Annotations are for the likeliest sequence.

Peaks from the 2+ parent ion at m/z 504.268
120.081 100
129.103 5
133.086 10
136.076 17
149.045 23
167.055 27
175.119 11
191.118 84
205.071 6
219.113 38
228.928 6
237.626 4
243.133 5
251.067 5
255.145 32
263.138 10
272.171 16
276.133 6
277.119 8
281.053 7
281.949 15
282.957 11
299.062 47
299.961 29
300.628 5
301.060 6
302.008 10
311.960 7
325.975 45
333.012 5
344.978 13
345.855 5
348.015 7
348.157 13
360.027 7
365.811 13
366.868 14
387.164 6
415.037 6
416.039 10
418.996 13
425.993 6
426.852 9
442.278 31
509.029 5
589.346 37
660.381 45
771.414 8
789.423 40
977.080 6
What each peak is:
  120.081 F immonium
  175.119 y1
  191.118 a2
  219.113 b2
  255.145 y2-NH3
  272.171 y2
  276.133 internal-AFG
  277.119 internal-FE
  348.157 b3
  442.278 y4
  589.346 y5
  660.381 y6
  771.414 y7-H2O
  789.423 y7
Candidate: AFEAFGLPR
Certainty: 0.99
Could also be: none
Modifications: none
Calculated mass: 1006.5236 Da
Species: Salpingoeca rosetta
Observed mass: 1006.521 Da
Stretches of unproven order: A1-F2, G6-L7

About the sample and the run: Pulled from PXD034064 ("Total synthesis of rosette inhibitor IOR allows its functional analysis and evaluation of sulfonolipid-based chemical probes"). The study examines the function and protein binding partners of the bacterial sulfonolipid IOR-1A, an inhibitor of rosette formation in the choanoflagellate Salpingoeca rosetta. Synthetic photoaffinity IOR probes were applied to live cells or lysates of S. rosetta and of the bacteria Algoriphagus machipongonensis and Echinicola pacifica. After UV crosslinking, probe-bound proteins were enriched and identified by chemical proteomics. Cleaved with trypsin.